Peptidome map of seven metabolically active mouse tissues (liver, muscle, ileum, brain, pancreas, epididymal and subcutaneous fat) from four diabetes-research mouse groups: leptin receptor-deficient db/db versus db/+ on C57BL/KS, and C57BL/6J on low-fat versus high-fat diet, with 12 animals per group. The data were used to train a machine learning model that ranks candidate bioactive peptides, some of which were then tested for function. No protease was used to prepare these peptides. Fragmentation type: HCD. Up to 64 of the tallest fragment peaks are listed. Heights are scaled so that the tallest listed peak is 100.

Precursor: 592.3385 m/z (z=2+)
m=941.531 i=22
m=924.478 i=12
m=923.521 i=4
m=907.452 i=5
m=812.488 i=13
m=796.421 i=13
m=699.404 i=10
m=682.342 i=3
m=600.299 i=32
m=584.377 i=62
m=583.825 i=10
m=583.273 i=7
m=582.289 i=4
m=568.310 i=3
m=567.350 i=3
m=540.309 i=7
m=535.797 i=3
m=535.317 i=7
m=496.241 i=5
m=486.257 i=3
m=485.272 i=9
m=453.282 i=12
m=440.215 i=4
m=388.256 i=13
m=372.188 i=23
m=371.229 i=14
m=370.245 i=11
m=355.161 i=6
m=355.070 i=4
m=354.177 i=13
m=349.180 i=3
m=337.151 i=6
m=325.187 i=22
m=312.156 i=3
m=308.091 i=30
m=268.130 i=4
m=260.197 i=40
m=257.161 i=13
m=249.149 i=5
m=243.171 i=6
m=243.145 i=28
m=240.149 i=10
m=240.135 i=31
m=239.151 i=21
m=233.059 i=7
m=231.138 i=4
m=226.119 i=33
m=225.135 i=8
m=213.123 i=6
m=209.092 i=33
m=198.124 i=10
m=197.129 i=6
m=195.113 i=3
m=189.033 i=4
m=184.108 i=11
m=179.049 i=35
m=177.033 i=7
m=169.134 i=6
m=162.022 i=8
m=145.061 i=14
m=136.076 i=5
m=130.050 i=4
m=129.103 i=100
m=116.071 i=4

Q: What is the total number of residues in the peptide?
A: It contains 10 residues.

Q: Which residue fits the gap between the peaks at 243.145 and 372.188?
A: Spacing 129.043 -> glutamate (E), residue mass 129.043.

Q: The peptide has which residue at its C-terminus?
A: L/I (leucine or isoleucine).

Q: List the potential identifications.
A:
#1 NKELDPVQKL (firm, 99%)

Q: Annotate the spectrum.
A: 169.134 int(PV-CO), 197.129 int(PV), 225.135 b2-H2O, 226.119 b2-NH3, 243.145 b2, 243.171 y2-NH3, 257.161 int(QK), 260.197 y2, 312.156 int(DPV), 325.187 int(PVQ), 349.180 b6(2+), 354.177 b3-H2O, 355.161 b3-NH3, 370.245 y3-H2O, 371.229 y3-NH3, 372.188 b3, 388.256 y3, 440.215 int(DPVQ), 453.282 int(PVQK), 485.272 b4, 486.257 int(KELD), 535.317 y9(2+), 567.350 y5-NH3, 582.289 b5-H2O, 583.273 b5-NH3, 583.825 precursor-NH3(2+), 584.377 y5, 600.299 b5, 699.404 y6, 796.421 b7, 812.488 y7, 907.452 b8-NH3, 923.521 y8-H2O, 924.478 b8, 941.531 y8

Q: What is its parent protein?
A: ATP synthase peripheral stalk subunit F6, mitochondrial (Atp5pf, P97450), residues 33 to 42 (shared; other genes: 1).

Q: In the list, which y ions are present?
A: y2, y3, y5, y6, y7, y8 and y9.